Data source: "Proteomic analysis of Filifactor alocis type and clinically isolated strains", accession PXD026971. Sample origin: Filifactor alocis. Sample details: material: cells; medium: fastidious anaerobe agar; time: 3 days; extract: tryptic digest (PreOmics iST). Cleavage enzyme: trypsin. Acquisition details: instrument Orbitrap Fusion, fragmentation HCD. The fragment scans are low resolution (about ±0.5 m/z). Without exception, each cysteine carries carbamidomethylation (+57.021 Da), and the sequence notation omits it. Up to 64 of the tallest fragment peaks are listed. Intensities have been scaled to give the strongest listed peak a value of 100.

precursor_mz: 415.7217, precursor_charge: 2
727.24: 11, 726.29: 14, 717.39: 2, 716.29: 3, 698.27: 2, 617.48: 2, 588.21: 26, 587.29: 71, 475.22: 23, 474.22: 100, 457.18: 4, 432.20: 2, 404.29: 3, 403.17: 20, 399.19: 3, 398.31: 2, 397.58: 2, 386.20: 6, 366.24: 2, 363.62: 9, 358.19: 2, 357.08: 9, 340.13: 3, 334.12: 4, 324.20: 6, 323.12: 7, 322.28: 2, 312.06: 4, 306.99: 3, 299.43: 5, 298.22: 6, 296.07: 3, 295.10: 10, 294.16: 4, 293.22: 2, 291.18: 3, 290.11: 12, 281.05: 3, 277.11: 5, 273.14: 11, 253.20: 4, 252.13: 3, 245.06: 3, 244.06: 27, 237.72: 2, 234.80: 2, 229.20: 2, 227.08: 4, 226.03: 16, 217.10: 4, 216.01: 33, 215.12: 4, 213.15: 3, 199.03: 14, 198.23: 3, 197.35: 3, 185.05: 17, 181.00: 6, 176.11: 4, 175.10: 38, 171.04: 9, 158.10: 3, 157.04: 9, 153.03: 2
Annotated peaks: 175.10 y1+ | 290.11 y2+ | 403.17 y3+ | 474.22 y4+ | 587.29 y5+ | 716.29 y6+ | 244.06 b2+ | 357.08 b3+ | 157.04 y1-H2O+ | 273.14 y2-NH3+ | 386.20 y3-NH3+ | 457.18 y4-NH3+ | 698.27 y6-H2O+ | 226.03 b2-H2O+ | 340.13 b3-NH3+ | 216.01 a2+ | 358.19 b3+ isotope | 404.29 y3+ isotope | 475.22 y4+ isotope | 588.21 y5+ isotope
Proposed sequence: NEIALDR
Probability: 0.99
Runners-up: none
Modified residues: none
Formula: C34H59N11O13
Calculated monoisotopic mass: 829.4294 Da
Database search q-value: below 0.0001
Source protein: Uncharacterized protein (HMPREF0389_01300, D6GT62)
Protein's organism: Filifactor alocis
Observed mass: 829.429 Da
Stretches of unproven order: none